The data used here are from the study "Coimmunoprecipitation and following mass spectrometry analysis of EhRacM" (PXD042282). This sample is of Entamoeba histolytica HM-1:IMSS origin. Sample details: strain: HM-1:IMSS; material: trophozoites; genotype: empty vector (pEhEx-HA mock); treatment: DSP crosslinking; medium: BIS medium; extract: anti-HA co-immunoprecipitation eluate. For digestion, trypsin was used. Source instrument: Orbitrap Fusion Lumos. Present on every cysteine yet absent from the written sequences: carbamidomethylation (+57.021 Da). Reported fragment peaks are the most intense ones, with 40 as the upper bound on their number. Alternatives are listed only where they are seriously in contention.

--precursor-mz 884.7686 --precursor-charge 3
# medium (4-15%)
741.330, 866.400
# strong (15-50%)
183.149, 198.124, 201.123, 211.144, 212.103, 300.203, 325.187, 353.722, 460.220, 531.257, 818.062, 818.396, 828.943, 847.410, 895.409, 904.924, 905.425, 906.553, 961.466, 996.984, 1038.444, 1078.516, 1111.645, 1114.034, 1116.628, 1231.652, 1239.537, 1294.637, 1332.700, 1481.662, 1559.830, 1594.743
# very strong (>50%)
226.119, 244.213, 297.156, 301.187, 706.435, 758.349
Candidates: {"LSPQAYAIDVLNQCALHPEACPGK": "99%"}
Precursor error: +0.1 ppm; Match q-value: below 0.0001; Protein: Peptidase C1A papain C-terminal domain-containing protein (EHI_093970, C4LYI8); Position in protein: 126-149; Protein's organism: Entamoeba histolytica; Residues whose order the peaks leave open: L1-S2, P3-Q4, N12-L16, P18-C21, P22-K24
Marked peaks:
  301.19 y3 +PGK
  758.35 y7
  895.41 y8 +H
  1481.66 y13
  741.33 y13^2+
  1594.74 y14 +L
  847.41 y15^2+ +V
  904.92 y16^2+ +D
  961.47 y17^2+ +I
  996.98 y18^2+ +A
  1078.52 y19^2+ +Y
  1114.03 y20^2+ +A
  818.06 y22^3+ +PQ
  201.12 b2 +LS
  297.16 int(PQA)
  460.22 int(PQAY)
  531.26 int(PQAYA)
  818.40 y22^3+ M+1
  905.43 y16^2+ M+1